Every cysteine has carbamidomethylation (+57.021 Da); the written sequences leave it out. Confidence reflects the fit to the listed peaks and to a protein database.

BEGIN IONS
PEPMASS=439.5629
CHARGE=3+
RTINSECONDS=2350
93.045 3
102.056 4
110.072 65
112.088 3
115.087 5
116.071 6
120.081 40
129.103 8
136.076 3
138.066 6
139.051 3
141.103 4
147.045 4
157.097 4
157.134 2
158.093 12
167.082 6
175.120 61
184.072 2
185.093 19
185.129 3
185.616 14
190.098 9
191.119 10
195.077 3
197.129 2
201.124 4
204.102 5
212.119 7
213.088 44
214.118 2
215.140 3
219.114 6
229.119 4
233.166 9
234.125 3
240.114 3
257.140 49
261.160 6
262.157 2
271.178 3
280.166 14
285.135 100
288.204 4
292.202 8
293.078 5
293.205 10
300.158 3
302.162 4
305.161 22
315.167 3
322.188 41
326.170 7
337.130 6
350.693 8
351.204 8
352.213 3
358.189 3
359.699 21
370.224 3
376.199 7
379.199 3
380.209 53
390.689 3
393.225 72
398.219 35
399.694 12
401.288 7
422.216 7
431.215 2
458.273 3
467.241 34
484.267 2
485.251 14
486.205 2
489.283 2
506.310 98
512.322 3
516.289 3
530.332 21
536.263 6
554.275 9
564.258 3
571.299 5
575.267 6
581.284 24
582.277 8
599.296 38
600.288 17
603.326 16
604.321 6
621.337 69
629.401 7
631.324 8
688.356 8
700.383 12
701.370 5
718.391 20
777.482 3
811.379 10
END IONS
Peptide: HFISNPDLAFR
P(correct): 99%
Elemental formula: C61H89N17O16 | Calculated monoisotopic mass: 1315.6673 Da | Precursor error: -0.3 ppm | Share of listed intensity explained: 77% | Order taken from the database: H1-F2
Peak labels:
immonium H	110.072
immonium R-NH3	112.088
immonium F	120.081
internal LA-CO	157.134
y1-NH3	158.093
y1	175.120
internal PD-CO	185.093
internal LA	185.129
internal AF-CO	191.119
internal IS	201.124
internal PD	213.088
internal AF	219.114
internal DL	229.119
internal FI-CO	233.166
b4-H2O 2+	234.125
a2	257.140
internal FI	261.160
b2	285.135
internal DLA	300.158
y2-NH3	305.161
internal ISN	315.167
y2	322.188
internal PDL	326.170
y6-H2O 2+	350.693
y6 2+	359.699
a3	370.224
y3-NH3	376.199
b3-H2O	380.209
y3	393.225
b3	398.219
b4-H2O	467.241
b4	485.251
y4-NH3	489.283
y4	506.310
a5	571.299
b5-H2O	581.284
b5	599.296
y5-H2O	603.326
y5	621.337
y6-H2O	700.383
y6-NH3	701.370
y6	718.391
b7	811.379

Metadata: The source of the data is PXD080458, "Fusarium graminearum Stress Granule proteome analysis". Taxon: Fusarium graminearum. The peptides result from digestion with trypsin. Instrument of acquisition: Q Exactive.